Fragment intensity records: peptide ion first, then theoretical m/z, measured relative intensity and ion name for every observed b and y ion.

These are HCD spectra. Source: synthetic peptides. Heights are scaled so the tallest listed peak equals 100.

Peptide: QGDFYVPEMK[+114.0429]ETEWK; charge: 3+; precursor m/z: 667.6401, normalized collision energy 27
Ion at 147.1128, int. 5 "y1"; Ion at 186.0873, int. 1 "b2"; Ion at 301.1143, int. 3 "b3"; Ion at 333.1921, int. 10 "y2"; Ion at 448.1827, int. 2 "b4"; Ion at 462.2347, int. 1 "y3"; Ion at 467.7351, int. 3 "y6++"; Ion at 533.2553, int. 5 "y7++";
Ion at 563.2824, int. 5 "y4"; Ion at 611.2460, int. 6 "b5"; Ion at 646.3030, int. 100 "y9++"; Ion at 695.8372, int. 15 "y10++"; Ion at 710.3144, int. 5 "b6"; Ion at 777.3689, int. 2 "y11++"; Ion at 934.4629, int. 7 "y6"; Ion at 1065.5033, int. 7 "y7";
Ion at 1194.5459, int. 4 "y8"; Ion at 1291.5988, int. 18 "y9"

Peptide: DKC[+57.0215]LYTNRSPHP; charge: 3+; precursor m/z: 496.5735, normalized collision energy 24
Ion at 116.0706, int. 54 "y1"; Ion at 244.1292, int. 10 "b2"; Ion at 404.1598, int. 5 "b3"; Ion at 404.7067, int. 2 "y7++"; Ion at 486.2383, int. 10 "y8++"; Ion at 517.2439, int. 2 "b4"; Ion at 542.7803, int. 17 "y9++"; Ion at 569.7691, int. 5 "b9++";
Ion at 618.2955, int. 10 "b10++"; Ion at 622.7957, int. 80 "y10++"; Ion at 686.8250, int. 100 "b11++"

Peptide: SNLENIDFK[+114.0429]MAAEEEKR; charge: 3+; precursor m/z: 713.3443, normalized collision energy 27
Ion at 175.1190, int. 9 "y1"; Ion at 202.0822, int. 100 "b2"; Ion at 303.2139, int. 12 "y2"; Ion at 315.1663, int. 25 "b3"; Ion at 345.6745, int. 1 "y5++"; Ion at 381.1931, int. 4 "y6++"; Ion at 416.7116, int. 5 "y7++"; Ion at 432.2565, int. 4 "y3";
Ion at 444.2089, int. 9 "b4"; Ion at 482.2318, int. 4 "y8++"; Ion at 558.2518, int. 4 "b5"; Ion at 561.2991, int. 11 "y4"; Ion at 603.3008, int. 11 "y9++"; Ion at 671.3359, int. 5 "b6"; Ion at 676.8350, int. 23 "y10++"; Ion at 689.3270, int. 1 "b11++";
Ion at 690.3417, int. 20 "y5"; Ion at 734.3484, int. 51 "y11++"; Ion at 761.3788, int. 33 "y6"; Ion at 786.3629, int. 2 "b7"; Ion at 790.8905, int. 32 "y12++"; Ion at 832.4159, int. 37 "y7"; Ion at 847.9120, int. 79 "y13++"; Ion at 853.8881, int. 1 "b14++";
Ion at 912.4332, int. 86 "y14++"; Ion at 918.4094, int. 5 "b15++"; Ion at 933.4312, int. 2 "b8"; Ion at 963.4564, int. 37 "y8"; Ion at 968.9753, int. 57 "y15++"; Ion at 1025.9967, int. 2 "y16++"; Ion at 1205.5942, int. 9 "y9"; Ion at 1352.6627, int. 5 "y10";
Ion at 1467.6897, int. 7 "y11"

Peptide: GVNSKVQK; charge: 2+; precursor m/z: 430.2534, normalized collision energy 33
Ion at 147.1128, int. 86 "y1"; Ion at 157.0972, int. 43 "b2"; Ion at 275.1714, int. 17 "y2"; Ion at 352.2085, int. 23 "y6++"; Ion at 374.2398, int. 34 "y3"; Ion at 502.3347, int. 19 "y4"; Ion at 585.3355, int. 12 "b6"; Ion at 589.3668, int. 46 "y5";
Ion at 703.4097, int. 100 "y6"

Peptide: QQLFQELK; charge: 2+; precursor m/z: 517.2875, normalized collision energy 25
Ion at 147.1128, int. 15 "y1"; Ion at 257.1244, int. 11 "b2"; Ion at 260.1969, int. 19 "y2"; Ion at 332.6869, int. 2 "y5++"; Ion at 370.2085, int. 3 "b3"; Ion at 389.2395, int. 27 "y3"; Ion at 453.2582, int. 1 "y7++"; Ion at 517.2980, int. 100 "y4";
Ion at 664.3665, int. 57 "y5"; Ion at 774.3781, int. 1 "b6"; Ion at 777.4505, int. 41 "y6"; Ion at 887.4622, int. 1 "b7"; Ion at 905.5091, int. 2 "y7"

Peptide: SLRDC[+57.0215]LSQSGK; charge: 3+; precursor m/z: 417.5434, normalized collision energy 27
Ion at 147.1128, int. 8 "y1"; Ion at 201.1234, int. 6 "b2"; Ion at 204.1343, int. 10 "y2"; Ion at 236.6293, int. 1 "b4++"; Ion at 253.6321, int. 4 "y5++"; Ion at 291.1663, int. 36 "y3"; Ion at 310.1741, int. 1 "y6++"; Ion at 316.6447, int. 11 "b5++";
Ion at 357.2245, int. 4 "b3"; Ion at 373.1867, int. 3 "b6++"; Ion at 416.7027, int. 7 "b7++"; Ion at 419.2249, int. 14 "y4"; Ion at 472.2514, int. 10 "b4"; Ion at 506.2569, int. 100 "y5"; Ion at 525.7535, int. 47 "y9++"; Ion at 582.2955, int. 15 "y10++";
Ion at 619.3409, int. 11 "y6"; Ion at 632.2820, int. 67 "b5"; Ion at 745.3661, int. 12 "b6"; Ion at 832.3982, int. 3 "b7"

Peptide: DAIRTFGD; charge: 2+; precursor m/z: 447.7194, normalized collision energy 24
Ion at 134.0448, int. 32 "y1"; Ion at 187.0713, int. 47 "b2"; Ion at 191.0663, int. 46 "y2"; Ion at 279.1557, int. 4 "b5++"; Ion at 300.1554, int. 8 "b3"; Ion at 338.1347, int. 7 "y3"; Ion at 354.6874, int. 10 "y6++"; Ion at 381.2007, int. 8 "b7++";
Ion at 390.2060, int. 8 "y7++"; Ion at 456.2565, int. 16 "b4"; Ion at 595.2834, int. 71 "y5"; Ion at 704.3726, int. 45 "b6"; Ion at 708.3675, int. 100 "y6"; Ion at 761.3940, int. 29 "b7"

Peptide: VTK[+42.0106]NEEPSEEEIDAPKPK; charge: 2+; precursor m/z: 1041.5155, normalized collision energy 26
Ion at 244.1656, int. 13 "y2"; Ion at 371.2289, int. 5 "b3"; Ion at 469.3133, int. 19 "y4"; Ion at 485.2718, int. 7 "b4"; Ion at 540.3504, int. 25 "y5"; Ion at 614.3144, int. 13 "b5"; Ion at 655.3774, int. 5 "y6"; Ion at 743.3570, int. 19 "b6";
Ion at 941.4575, int. 32 "y16++"; Ion at 991.9813, int. 8 "y17++"; Ion at 1339.6740, int. 100 "y12"; Ion at 1468.7166, int. 19 "y13"; Ion at 1597.7592, int. 13 "y14"; Ion at 1711.8021, int. 14 "y15"

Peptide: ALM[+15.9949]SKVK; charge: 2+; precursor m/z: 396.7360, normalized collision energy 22
Ion at 147.1128, int. 14 "y1"; Ion at 185.1284, int. 38 "b2"; Ion at 246.1812, int. 5 "y2"; Ion at 304.6754, int. 24 "y5++"; Ion at 332.1638, int. 6 "b3"; Ion at 361.2175, int. 44 "y6++"; Ion at 374.2762, int. 3 "y3"; Ion at 419.1959, int. 2 "b4";
Ion at 461.3082, int. 30 "y4"; Ion at 547.2908, int. 3 "b5"; Ion at 608.3436, int. 100 "y5"; Ion at 646.3593, int. 10 "b6"; Ion at 721.4277, int. 4 "y6"